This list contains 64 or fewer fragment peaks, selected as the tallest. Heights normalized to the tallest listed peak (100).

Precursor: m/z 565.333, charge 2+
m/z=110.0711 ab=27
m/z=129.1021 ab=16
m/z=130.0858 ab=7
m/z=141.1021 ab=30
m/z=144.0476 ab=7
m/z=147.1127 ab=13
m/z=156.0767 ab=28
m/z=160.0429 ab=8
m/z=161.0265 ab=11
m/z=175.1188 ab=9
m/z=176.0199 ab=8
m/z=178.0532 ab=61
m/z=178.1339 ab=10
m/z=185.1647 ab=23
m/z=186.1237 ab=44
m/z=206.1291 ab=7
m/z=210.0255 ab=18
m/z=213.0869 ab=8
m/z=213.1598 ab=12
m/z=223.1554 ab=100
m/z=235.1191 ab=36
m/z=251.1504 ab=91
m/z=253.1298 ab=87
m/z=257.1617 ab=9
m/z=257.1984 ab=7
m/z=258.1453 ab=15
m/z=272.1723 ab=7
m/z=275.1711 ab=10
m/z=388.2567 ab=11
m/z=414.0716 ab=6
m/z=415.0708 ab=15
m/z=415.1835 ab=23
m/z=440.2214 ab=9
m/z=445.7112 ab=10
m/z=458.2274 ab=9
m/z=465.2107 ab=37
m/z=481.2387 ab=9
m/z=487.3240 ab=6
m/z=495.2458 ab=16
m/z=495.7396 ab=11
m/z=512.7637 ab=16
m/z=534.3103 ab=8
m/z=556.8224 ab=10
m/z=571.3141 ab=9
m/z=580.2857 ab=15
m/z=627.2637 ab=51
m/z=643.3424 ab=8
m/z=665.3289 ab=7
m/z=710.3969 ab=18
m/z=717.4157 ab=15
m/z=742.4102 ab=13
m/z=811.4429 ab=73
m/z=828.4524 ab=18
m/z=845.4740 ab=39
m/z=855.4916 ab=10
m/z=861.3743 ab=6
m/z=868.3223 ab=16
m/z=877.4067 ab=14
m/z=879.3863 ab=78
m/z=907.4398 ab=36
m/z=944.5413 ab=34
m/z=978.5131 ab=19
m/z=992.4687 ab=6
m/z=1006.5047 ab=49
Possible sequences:
  (cam)-KVQTEVLQK, 70%
  K(cam)VQTEVLQK, 15%
The site of the modification is ambiguous.
From protein: Probable rRNA-processing protein EBP2 (Ebna1bp2, Q9D903) | Protein's organism: Mus musculus | Measured neutral mass: 1128.651 Da
Fragment assignments for the first candidate: 129.1021 y1-H2O, 130.0858 y1-NH3, 147.1127 y1, 186.1237 b1, 257.1617 y2-H2O, 257.1984 a2, 258.1453 y2-NH3, 275.1711 y2, 388.2567 y3, 487.3240 y4, 556.8224 parent-NH3^2, 643.3424 b5, 717.4157 y6, 742.4102 b6, 828.4524 y7-NH3, 845.4740 y7, 855.4916 b7, 944.5413 y8

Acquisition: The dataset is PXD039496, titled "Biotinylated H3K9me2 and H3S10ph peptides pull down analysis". Taxonomy: Mus musculus. Conditions of this sample: strain: EGFP-SSC cell line; material: spermatogonial stem cell lysate; treatment: H3K9me2 peptide bait; time: 48 h differentiation co-culture; extract: biotin-streptavidin peptide pull-down, on-bead digest. The peptides come from proteins digested with trypsin. For these measurements the instrument was Orbitrap Fusion Lumos. Multiply charged fragments may be listed at their singly charged m/z, since the data were charge-deconvoluted.